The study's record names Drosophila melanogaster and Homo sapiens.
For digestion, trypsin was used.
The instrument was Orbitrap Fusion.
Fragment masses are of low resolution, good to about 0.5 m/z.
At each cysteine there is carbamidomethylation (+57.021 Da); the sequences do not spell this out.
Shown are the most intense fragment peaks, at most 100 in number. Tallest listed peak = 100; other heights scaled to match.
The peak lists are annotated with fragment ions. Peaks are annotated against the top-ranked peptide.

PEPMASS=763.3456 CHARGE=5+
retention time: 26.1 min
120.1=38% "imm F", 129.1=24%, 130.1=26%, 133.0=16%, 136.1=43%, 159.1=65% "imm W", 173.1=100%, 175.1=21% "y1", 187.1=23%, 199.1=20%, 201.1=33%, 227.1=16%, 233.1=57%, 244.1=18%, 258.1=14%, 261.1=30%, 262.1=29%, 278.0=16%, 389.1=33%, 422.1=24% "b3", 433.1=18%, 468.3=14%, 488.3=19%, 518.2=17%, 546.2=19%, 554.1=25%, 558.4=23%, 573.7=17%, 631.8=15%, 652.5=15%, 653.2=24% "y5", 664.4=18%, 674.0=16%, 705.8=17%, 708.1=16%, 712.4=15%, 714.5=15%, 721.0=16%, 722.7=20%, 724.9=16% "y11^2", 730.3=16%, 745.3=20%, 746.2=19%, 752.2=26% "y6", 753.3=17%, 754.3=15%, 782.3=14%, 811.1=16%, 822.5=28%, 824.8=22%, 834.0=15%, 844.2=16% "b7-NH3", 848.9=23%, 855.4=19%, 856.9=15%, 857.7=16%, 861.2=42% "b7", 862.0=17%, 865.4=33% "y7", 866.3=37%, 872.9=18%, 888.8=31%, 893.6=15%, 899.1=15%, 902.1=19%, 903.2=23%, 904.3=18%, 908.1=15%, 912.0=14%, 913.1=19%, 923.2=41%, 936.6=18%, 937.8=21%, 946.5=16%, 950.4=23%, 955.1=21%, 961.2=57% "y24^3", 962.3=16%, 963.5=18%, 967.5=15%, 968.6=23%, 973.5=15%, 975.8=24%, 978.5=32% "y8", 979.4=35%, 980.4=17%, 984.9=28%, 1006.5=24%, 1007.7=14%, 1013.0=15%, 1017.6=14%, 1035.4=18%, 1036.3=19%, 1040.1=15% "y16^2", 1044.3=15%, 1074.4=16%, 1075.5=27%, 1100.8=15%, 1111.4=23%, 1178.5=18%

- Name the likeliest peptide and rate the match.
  {"FNCPENVANGEDGNESKEEEDWFHLLVVHQNR": "99%"}

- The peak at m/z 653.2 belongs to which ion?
  Assignment for m/z 653.2: y5, i.e. the last 5 residues (VHQNR), charge 1+.